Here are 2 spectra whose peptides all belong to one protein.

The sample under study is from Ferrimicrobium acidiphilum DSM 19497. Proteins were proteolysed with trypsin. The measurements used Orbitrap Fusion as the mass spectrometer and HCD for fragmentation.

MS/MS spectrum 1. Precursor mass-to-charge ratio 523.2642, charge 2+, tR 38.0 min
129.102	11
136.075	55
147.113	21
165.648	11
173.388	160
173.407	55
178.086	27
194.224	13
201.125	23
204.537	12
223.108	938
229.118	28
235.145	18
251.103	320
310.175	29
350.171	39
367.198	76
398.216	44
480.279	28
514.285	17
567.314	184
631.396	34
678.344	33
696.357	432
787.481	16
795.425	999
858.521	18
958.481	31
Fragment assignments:
147.113,y1 +K
310.175,y2 +Y
367.198,y3 +G
480.279,y4 +I
567.314,y5 +S
696.357,y6 +E
795.425,y7 +V
398.216,y7(2+)
958.481,y8 +Y
251.103,b2 +SY
350.171,b3 +V
129.102,y1-H2O
678.344,y6-H2O
223.108,a2
201.125,internal-SI
229.118,internal-VE
136.075,imm. Y
Candidate peptides:
- SYVESIGYK (0.99)

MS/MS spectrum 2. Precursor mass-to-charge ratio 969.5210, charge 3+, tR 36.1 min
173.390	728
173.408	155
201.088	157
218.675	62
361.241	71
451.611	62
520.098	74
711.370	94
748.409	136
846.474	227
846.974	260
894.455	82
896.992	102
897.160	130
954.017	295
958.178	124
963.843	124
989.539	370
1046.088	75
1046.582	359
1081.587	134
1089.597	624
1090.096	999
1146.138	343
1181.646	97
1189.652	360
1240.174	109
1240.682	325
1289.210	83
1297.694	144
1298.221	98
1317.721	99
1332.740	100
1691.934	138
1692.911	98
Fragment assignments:
361.241,y3 +TLK
1332.740,y12
748.409,y13(2+) +Y
1691.934,y15 +PV
846.474,y15(2+)
896.992,y16(2+) +T
954.017,y17(2+) +N
989.539,y18(2+) +A
1046.088,y19(2+) +L
1089.597,y20(2+) +S
1146.138,y21(2+) +L
1189.652,y22(2+) +S
1240.174,y23(2+) +T
201.088,b2 +AE
711.370,b7-H2O
963.843,precursor-NH3(3+)
846.974,y15(2+) M+1
1090.096,y20(2+) M+1
Candidate peptides:
- AELNTSLSLANTPVYSNNNKTVTITLK (0.99)

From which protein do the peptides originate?
Periplasmic oligopeptide-binding protein (oppA, A0A0D8FXN5).

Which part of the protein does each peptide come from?
AELNTSLSLANTPVYSNNNKTVTITLK (106-132), SYVESIGYK (333-341).

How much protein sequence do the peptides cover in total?
36 of its 626 residues (6%).